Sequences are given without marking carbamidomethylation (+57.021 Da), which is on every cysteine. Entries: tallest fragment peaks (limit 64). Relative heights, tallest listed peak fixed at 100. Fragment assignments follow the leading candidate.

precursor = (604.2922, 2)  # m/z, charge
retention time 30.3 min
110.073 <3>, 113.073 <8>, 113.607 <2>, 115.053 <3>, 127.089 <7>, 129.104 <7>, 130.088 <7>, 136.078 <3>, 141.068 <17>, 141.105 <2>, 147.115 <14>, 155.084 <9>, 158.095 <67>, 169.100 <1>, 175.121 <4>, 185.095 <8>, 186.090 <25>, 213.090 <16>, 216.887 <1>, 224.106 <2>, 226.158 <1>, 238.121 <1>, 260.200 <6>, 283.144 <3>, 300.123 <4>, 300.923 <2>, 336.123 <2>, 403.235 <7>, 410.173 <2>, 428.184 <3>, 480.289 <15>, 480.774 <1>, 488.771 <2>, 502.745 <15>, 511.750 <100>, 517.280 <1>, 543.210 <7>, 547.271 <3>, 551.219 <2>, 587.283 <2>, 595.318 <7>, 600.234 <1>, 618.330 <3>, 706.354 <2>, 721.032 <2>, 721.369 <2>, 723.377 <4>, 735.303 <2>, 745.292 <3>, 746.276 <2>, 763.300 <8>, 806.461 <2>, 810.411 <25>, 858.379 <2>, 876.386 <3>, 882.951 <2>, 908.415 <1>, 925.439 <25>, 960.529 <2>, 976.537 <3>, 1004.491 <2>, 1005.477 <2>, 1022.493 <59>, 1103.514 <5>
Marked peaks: 147.115 = y1 +K, 260.200 = y2 +I, 480.289 = y4 +GY, 595.318 = y5 +D, 723.377 = y6 +Q, 810.411 = y7 +S, 925.439 = y8 +D, 1022.493 = y9 +P, 511.750 = y9^2+, 547.271 = y10^2+ +A, 186.090 = b2 +NA, 283.144 = b3 +P, 129.104 = y1-H2O, 130.088 = y1-NH3, 706.354 = y6-NH3, 908.415 = y8-NH3, 1004.491 = y9-H2O, 502.745 = y9-H2O^2+, 158.095 = a2, 141.105 = AP-CO internal, 169.100 = AP internal, 185.095 = PD-CO internal, 213.090 = PD internal, 300.123 = PDS internal, 336.123 = DGY internal, 428.184 = PDSQ internal, 543.210 = PDSQD internal, 600.234 = PDSQDG internal, 136.078 = immonium Y
Proposed sequence: NAPDSQDGYIK
Est. probability: 99%
PTMs: none; Mass error: +15.0 ppm; Share of listed intensity explained: 78%; Backbone bonds with an ion: 9 of 10; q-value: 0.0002; Residues the ladder does not order: G8-Y9

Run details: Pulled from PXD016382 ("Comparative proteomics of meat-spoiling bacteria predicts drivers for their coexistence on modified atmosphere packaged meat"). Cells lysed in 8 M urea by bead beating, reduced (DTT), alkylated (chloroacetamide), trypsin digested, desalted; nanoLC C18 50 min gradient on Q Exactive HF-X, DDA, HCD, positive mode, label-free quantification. Sample details: material: bacterial cells; medium: meat simulation medium; time: exponential growth phase. The peptides result from digestion with trypsin. MS/MS on Q Exactive HF-X, fragmentation by HCD.